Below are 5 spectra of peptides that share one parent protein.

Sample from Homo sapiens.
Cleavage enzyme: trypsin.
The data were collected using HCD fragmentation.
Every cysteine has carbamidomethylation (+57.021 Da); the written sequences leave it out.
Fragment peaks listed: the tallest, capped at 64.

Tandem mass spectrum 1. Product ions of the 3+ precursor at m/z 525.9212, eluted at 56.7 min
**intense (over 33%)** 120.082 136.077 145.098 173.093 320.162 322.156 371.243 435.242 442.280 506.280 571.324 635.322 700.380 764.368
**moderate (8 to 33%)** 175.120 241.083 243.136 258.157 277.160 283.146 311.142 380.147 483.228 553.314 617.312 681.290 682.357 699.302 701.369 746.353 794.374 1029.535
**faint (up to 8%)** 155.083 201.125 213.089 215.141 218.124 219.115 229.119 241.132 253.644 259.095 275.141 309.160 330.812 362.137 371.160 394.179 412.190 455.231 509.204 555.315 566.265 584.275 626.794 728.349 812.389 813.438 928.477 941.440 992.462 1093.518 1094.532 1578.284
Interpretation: TAFYTDLEEALM(ox)R 0.99
Peak identities: 120.082 (imm. F); 136.077 (imm. Y); 145.098 (a2); 155.083 (b2-18); 173.093 (b2); 175.120 (y1); 201.125 (int. DL-28); 215.141 (int. LE-28); 218.124 (y3(2+)); 219.115 (int. AF); 229.119 (int. DL); 241.083 (int. EE-18); 243.136 (int. LE); 253.644 (y4(2+)); 258.157 (y2-64); 259.095 (int. EE); 283.146 (int. FY-28); 309.160 (y5-18(2+)); 311.142 (int. FY); 320.162 (b3); 322.156 (y2); 362.137 (int. YTD-18); 371.243 (y3-64); 380.147 (int. YTD); 394.179 (int. FYT-18); 412.190 (int. FYT); 435.242 (y3); 442.280 (y4-64); 455.231 (a4); 483.228 (b4); 506.280 (y4); 566.265 (b5-18); 571.324 (y5-64); 584.275 (b5); 617.312 (y5-18); 635.322 (y5); 681.290 (b6-18); 699.302 (b6); 746.353 (y6-18); 764.368 (y6); 794.374 (b7-18); 812.389 (b7); 928.477 (y8-64); 941.440 (b8); 1029.535 (y9-64); 1093.518 (y9)

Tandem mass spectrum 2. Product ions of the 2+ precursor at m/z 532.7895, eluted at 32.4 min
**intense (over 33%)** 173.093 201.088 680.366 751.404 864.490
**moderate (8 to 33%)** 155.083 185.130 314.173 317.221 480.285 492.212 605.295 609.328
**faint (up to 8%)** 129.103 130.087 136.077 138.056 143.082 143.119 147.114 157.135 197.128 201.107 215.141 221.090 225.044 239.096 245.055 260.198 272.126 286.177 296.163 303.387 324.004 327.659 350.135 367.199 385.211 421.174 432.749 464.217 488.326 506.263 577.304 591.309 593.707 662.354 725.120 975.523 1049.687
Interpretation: AEIAAEYGIK 0.99
Peak identities: 129.103 (y1-18); 130.087 (y1-17); 136.077 (imm. Y); 143.082 (int. AA); 147.114 (y1); 157.135 (int. IA-28); 173.093 (a2); 185.130 (int. IA); 201.088 (b2); 260.198 (y2); 272.126 (int. AAE); 286.177 (a3); 296.163 (b3-18); 314.173 (b3); 317.221 (y3); 350.135 (int. EYG); 367.199 (b4-18); 385.211 (b4); 421.174 (int. AEYG); 432.749 (y8(2+)); 480.285 (y4); 609.328 (y5); 662.354 (y6-18); 680.366 (y6); 751.404 (y7); 864.490 (y8); 975.523 (y9-18)

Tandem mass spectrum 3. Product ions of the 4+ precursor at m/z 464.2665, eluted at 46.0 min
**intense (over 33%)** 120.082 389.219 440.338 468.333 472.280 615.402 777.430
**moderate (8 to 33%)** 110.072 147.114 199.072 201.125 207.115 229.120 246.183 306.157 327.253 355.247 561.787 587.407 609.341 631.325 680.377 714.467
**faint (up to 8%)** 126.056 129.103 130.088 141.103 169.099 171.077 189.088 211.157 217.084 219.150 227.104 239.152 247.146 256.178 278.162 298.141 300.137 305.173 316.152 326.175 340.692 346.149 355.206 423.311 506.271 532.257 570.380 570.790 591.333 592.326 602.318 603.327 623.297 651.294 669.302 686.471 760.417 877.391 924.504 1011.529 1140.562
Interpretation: RVVIFVESFPAHPEVK 0.99
Peak identities: 110.072 (imm. H); 120.082 (imm. F); 129.103 (y1-18); 130.088 (y1-17); 141.103 (int. PA-28); 147.114 (y1); 169.099 (int. PA); 189.088 (int. ES-28); 199.072 (int. ES-18); 201.125 (int. VE-28); 217.084 (int. ES); 219.150 (int. FV-28); 227.104 (int. PE); 229.120 (int. VE); 239.152 (b2-17); 246.183 (y2); 247.146 (int. FV); 256.178 (b2); 298.141 (int. VES-18); 305.173 (y5(2+)); 306.157 (int. PAH); 316.152 (int. VES); 326.175 (int. PEV); 327.253 (a3); 340.692 (y6(2+)); 355.247 (b3); 389.219 (y7(2+)); 440.338 (a4); 468.333 (b4); 472.280 (y4); 506.271 (y9(2+)); 532.257 (int. PAHPE); 561.787 (y10-18(2+)); 570.790 (y10(2+)); 587.407 (a5); 591.333 (y5-18); 609.341 (y5); 615.402 (b5); 631.325 (int. PAHPEV); 680.377 (y6); 686.471 (a6); 714.467 (b6); 777.430 (y7); 924.504 (y8); 1011.529 (y9)

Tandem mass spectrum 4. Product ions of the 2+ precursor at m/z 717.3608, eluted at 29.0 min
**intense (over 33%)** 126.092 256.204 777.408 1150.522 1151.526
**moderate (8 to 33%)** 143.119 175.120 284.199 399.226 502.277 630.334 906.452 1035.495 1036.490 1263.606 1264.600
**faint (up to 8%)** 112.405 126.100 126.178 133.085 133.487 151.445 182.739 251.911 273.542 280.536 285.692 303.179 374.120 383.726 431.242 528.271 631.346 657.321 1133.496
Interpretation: (ac)-KLDEEFQAQQR 0.98
Peak identities: 143.119 (a1); 175.120 (y1); 256.204 (a2); 284.199 (b2); 303.179 (y2); 374.120 (int. DEE); 399.226 (b3); 431.242 (y3); 502.277 (y4); 528.271 (b4); 630.334 (y5); 657.321 (b5); 777.408 (y6); 906.452 (y7); 1035.495 (y8); 1036.490 (y8 iso1); 1133.496 (y9-17); 1150.522 (y9); 1151.526 (y9 iso1); 1263.606 (y10)

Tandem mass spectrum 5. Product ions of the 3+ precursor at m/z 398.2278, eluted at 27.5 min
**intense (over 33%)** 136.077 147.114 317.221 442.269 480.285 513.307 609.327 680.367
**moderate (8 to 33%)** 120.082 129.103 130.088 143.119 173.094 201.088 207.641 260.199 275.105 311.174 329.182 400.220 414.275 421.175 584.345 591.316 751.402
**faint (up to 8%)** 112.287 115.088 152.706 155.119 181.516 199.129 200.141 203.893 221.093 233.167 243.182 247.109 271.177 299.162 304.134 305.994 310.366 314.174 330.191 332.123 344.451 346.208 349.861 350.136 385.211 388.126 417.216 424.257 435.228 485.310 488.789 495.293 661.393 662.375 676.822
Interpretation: KAEIAAEYGIK 0.99
Peak identities: 129.103 (y1-18); 130.088 (y1-17); 136.077 (imm. Y); 147.114 (y1); 173.094 (int. AE-28); 200.141 (b2); 201.088 (int. AE); 221.093 (int. YG); 260.199 (y2); 311.174 (b3-18); 314.174 (int. AEI); 317.221 (y3); 329.182 (b3); 350.136 (int. EYG); 385.211 (int. AEIA); 414.275 (a4); 421.175 (int. AEYG); 424.257 (b4-18); 442.269 (b4); 480.285 (y4); 485.310 (a5); 495.293 (b5-18); 513.307 (b5); 584.345 (b6); 591.316 (y5-18); 609.327 (y5); 680.367 (y6); 751.402 (y7)

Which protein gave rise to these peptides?
Tigger transposable element-derived protein 4 (TIGD4, Q8IY51).

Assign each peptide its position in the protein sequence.
KAEIAAEYGIK (39-49), AEIAAEYGIK (40-49), TAFYTDLEEALMR (81-93), KLDEEFQAQQR (271-281), RVVIFVESFPAHPEVK (282-297).

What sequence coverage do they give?
In residues: 51 of 512, or 10%.